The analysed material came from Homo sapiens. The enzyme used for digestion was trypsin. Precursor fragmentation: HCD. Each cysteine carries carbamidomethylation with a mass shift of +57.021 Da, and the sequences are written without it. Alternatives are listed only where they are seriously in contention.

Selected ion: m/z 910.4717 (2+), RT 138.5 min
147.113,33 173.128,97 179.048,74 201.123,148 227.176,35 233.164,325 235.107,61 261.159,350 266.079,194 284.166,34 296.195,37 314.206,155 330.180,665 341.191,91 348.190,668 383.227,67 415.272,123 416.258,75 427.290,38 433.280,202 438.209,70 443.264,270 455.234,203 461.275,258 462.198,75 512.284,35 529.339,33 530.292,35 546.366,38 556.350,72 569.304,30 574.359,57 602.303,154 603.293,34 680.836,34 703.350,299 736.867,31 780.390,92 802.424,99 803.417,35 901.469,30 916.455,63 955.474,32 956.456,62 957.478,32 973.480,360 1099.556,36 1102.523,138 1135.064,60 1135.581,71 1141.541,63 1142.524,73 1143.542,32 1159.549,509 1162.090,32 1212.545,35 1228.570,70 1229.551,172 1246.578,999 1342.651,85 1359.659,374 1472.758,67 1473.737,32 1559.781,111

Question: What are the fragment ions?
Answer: 147.113 = y1+; 341.191 = y3+; 455.234 = y4+; 602.303 = y5+; 703.350 = y6+; 802.424 = y7+; 916.455 = y8+; 973.480 = y9+; 1102.523 = y10+; 1159.549 = y11+; 1246.578 = y12+; 1359.659 = y13+; 1559.781 = y15+; 780.390 = y15++; 261.159 = b2+; 348.190 = b3+; 461.275 = b4+; 574.359 = b5+; 438.209 = y4-NH3+; 955.474 = y9-H2O+; 956.456 = y9-NH3+; 1141.541 = y11-H2O+; 1142.524 = y11-NH3+; 1228.570 = y12-H2O+; 1229.551 = y12-NH3+; 330.180 = b3-H2O+; 443.264 = b4-H2O+; 556.350 = b5-H2O+; 233.164 = a2+; 433.280 = a4+; 546.366 = a5+; 901.469 = prec-H2O++; 173.128 = SL-CO internal; 201.123 = SL internal; 227.176 = LL internal; 235.107 = FS internal; 296.195 = SLL-H2O internal; 314.206 = SLL internal

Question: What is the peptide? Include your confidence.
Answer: {"IFSLLSGEGNVTFNGHK": 0.99}

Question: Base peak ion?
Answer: Ion: y12+. m/z: 1246.578. Corresponds to the last 12 residues (SGEGNVTFNGHK), charge 1+.

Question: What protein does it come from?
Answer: WD repeat-containing protein 3 (WDR3, Q9UNX4), residues 91 to 107.

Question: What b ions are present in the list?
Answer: b2, b3, b4 and b5.

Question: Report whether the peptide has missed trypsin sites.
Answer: The peptide contains none.